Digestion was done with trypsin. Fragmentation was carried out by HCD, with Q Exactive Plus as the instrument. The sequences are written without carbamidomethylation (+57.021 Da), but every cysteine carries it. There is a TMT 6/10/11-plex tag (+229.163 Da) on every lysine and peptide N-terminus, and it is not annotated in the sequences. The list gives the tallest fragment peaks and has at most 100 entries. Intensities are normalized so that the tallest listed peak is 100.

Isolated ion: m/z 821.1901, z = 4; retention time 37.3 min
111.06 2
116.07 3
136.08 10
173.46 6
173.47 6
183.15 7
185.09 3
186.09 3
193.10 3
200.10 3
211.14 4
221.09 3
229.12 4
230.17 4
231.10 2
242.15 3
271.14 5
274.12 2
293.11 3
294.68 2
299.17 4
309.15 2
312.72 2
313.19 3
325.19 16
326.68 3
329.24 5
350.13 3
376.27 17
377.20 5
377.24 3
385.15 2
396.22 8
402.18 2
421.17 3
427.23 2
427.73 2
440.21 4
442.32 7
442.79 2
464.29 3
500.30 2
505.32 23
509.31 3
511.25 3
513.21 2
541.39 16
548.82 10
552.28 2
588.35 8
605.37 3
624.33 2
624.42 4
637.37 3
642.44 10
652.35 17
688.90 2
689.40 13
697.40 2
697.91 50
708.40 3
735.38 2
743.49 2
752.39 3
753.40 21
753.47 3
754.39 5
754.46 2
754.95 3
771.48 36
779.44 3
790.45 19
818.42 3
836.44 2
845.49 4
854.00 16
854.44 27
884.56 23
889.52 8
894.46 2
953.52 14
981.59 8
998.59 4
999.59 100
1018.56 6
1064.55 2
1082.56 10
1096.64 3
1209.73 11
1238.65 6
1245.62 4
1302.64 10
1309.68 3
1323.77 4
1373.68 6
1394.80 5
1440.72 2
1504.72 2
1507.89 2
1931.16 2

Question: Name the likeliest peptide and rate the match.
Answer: VLVTEIDPINALQAAMAGYEVTTM(ox)EK
Confidence in the match: very high

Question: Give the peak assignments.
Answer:
Y immonium: 136.08
int(PI-CO): 183.15
int(NA): 186.09
int(GY-CO): 193.10
int(QA): 200.10
int(PI): 211.14
int(GY): 221.09
int(ID): 229.12
cleaved tag: 230.17
int(TE): 231.10
int(LQ): 242.15
int(QAA): 271.14
int(AAM): 274.12
int(YE): 293.11
y3-CH4SO^2+: 294.68
int(INA): 299.17
int(ALQ): 313.19
int(PIN): 325.19
y3^2+: 326.68
b1: 329.24
int(GYE): 350.13
y1: 376.27
y4^2+: 377.20
int(PINA): 396.22
int(QAAM): 402.18
int(AGYE): 421.17
int(NALQ): 427.23
y5^2+: 427.73
int(DPIN): 440.21
b2: 442.32
y2: 505.32
int(PINAL): 509.31
b3: 541.39
y3-CH4SO: 588.35
b4-H2O: 624.42
int(PINALQ): 637.37
b4: 642.44
y3: 652.35
y4-CH4SO: 689.40
y4-H2O: 735.38
a5: 743.49
y4: 753.40
b5-H2O: 753.47
b5: 771.48
y5-CH4SO: 790.45
y5-H2O: 836.44
b6: 884.56
y6-CH4SO: 889.52
y6: 953.52
b7-H2O: 981.59
b7: 999.59
y7-CH4SO: 1018.56
y7-H2O: 1064.55
y7: 1082.56
b8: 1096.64
b9: 1209.73
y9-CH4SO: 1238.65
y8: 1245.62
y9: 1302.64
y10-CH4SO: 1309.68
b10: 1323.77
y10: 1373.68
b11: 1394.80
y11-CH4SO: 1440.72
y11: 1504.72
b12: 1507.89

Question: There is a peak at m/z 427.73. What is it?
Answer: m/z 427.73 represents y5^2+, namely the last 5 residues (TTMEK), charge 2+.

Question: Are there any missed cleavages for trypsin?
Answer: There are none.

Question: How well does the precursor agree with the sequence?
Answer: By calculation the m/z is 821.1908, which means an error of -0.8 ppm.

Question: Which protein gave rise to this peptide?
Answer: Adenosylhomocysteinase (CTHT_0031560, G0S4M7, Chaetomium thermophilum), residues 242 to 267.